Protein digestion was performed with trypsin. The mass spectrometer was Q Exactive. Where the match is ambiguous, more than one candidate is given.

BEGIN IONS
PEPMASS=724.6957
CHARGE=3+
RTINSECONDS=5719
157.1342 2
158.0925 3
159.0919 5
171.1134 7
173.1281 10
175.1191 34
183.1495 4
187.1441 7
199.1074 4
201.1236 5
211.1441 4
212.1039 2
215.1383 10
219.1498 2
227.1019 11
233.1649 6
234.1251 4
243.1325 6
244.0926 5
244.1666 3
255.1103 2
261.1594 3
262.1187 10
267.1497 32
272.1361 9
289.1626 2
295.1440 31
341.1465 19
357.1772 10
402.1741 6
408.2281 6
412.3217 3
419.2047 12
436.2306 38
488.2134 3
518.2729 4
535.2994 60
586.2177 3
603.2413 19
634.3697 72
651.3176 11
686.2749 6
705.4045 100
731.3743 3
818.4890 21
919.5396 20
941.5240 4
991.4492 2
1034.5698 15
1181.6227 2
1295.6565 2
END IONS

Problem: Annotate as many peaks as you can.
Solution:
mz,ion
175.12,y1+
289.16,y2+
436.23,y3+
535.30,y4+
634.37,y5+
705.40,y6+
818.49,y7+
919.54,y8+
1034.57,y9+
1181.62,y10+
295.14,b2+
408.23,b3+
651.32,b5+
991.45,b8+
158.09,y1-NH3+
272.14,y2-NH3+
419.20,y3-NH3+
518.27,y4-NH3+
267.15,a2+
171.11,int AV
187.14,int TL-CO
199.11,int PE-CO
212.10,int NP
215.14,int TL
227.10,int PE
233.16,int FL-CO
234.13,int NF-CO
243.13,int LE
244.09,int EN
261.16,int FL
262.12,int NF
341.15,int ENP
357.18,int LEN
488.21,int PENF
603.24,int PENFD

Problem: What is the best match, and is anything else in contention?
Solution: FFLENPENFDTLAVVFNR
Confidence: 99%

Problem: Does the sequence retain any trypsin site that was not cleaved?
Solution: None were missed.

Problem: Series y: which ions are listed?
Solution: y1, y2, y3, y4, y5, y6, y7, y8, y9 and y10.

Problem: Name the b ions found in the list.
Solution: b2, b3, b5 and b8.

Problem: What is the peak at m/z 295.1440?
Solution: The peak at m/z 295.1440 comes from b2+, that is, the first 2 residues (FF), charge 1+.